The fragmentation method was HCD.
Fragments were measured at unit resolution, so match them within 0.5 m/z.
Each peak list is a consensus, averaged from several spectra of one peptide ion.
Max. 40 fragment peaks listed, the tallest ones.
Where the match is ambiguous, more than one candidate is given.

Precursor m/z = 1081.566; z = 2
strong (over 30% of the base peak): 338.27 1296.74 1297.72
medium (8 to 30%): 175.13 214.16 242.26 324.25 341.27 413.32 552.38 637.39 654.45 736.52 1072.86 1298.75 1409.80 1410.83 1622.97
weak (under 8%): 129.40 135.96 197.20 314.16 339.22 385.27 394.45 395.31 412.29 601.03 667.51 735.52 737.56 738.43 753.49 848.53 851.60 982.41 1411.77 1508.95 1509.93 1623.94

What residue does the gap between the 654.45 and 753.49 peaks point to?
Measured gap 99.04 versus residue mass 99.07: a match to valine (V).

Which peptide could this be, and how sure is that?
1) QLVAQNVIPANYIADVDYR 99%

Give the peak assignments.
| m/z | ion |
|---|---|
| 175.13 | y1 |
| 214.16 | a2 |
| 242.26 | b2 |
| 324.25 | b3-17 |
| 338.27 | y2 |
| 341.27 | b3 |
| 394.45 | b4-18 |
| 395.31 | b4-17 |
| 412.29 | b4 |
| 552.38 | y4 |
| 637.39 | b6-17 |
| 654.45 | b6 |
| 667.51 | y5 |
| 735.52 | b7-18 |
| 736.52 | b7-17 |
| 737.56 | b7-17 M+1 |
| 738.43 | y6 |
| 753.49 | b7 |
| 848.53 | b8-18 |
| 851.60 | y7 |
| 1072.86 | precursor-18^2 |
| 1296.74 | y11 |
| 1297.72 | y11 M+1 |
| 1409.80 | y12 |
| 1410.83 | y12 M+1 |
| 1508.95 | y13 |
| 1509.93 | y13 M+1 |
| 1622.97 | y14 |
| 1623.94 | y14 M+1 |

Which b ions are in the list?
b2, b3, b4, b6 and b7.

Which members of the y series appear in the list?
y1, y2, y4, y5, y6, y7, y11, y12, y13 and y14.

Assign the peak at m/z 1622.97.
You are looking at y14 at m/z 1622.97, which corresponds to the last 14 residues (NVIPANYIADVDYR), charge 1+.